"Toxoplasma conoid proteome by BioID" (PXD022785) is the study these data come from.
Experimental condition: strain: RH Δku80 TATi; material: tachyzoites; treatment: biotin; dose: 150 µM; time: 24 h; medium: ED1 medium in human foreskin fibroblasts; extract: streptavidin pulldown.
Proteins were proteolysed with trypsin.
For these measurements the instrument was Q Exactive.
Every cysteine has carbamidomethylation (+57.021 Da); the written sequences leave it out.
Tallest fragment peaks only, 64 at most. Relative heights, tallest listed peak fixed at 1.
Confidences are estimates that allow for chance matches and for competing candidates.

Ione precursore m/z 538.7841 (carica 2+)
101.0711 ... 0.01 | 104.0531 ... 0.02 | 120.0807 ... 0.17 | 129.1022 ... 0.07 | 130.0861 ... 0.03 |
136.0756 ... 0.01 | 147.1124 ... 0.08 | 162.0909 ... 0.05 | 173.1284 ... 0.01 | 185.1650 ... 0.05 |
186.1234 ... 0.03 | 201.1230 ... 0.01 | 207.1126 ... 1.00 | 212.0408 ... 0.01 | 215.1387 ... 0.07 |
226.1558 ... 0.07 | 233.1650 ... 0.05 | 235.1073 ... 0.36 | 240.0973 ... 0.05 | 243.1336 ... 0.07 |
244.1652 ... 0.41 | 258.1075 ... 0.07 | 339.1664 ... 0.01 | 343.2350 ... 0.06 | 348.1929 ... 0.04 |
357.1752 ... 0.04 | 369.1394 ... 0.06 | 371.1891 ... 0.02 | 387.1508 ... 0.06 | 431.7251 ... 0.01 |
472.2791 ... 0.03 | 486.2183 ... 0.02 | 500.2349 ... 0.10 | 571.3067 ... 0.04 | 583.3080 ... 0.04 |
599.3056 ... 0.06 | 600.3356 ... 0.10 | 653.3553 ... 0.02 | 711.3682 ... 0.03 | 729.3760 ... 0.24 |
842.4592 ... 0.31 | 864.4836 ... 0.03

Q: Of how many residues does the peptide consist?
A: Peptide length = 9 residues.

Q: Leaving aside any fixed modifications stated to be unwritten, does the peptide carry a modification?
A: No reportable modification.

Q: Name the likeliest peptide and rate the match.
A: SFLEQEVPK (99%)

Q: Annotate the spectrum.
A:
147.1124,y_1
244.1652,y_2
343.2350,y_3
472.2791,y_4
600.3356,y_5
729.3760,y_6
842.4592,y_7
235.1073,b_2
348.1929,b_3
129.1022,y_1-H2O
130.0861,y_1-NH3
226.1558,y_2-H2O
583.3080,y_5-NH3
711.3682,y_6-H2O
207.1126,a_2
215.1387,internal LE-CO
240.0973,internal EQ-H2O
243.1336,internal LE
258.1075,internal EQ
339.1664,internal QEV-H2O
357.1752,internal QEV
369.1394,internal EQE-H2O
371.1891,internal LEQ
387.1508,internal EQE
486.2183,internal EQEV
500.2349,internal LEQE
101.0711,Imm-Q
120.0807,Imm-F

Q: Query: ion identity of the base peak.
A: The signal at m/z 207.1126 corresponds to a_2, namely the first 2 residues (SF), charge 1+, minus CO.

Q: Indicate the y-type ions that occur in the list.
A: y1, y2, y3, y4, y5, y6 and y7.

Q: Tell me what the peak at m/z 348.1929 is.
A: The m/z 348.1929 peak is b_3, meaning the first 3 residues (SFL), charge 1+.

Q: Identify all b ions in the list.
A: b2 and b3.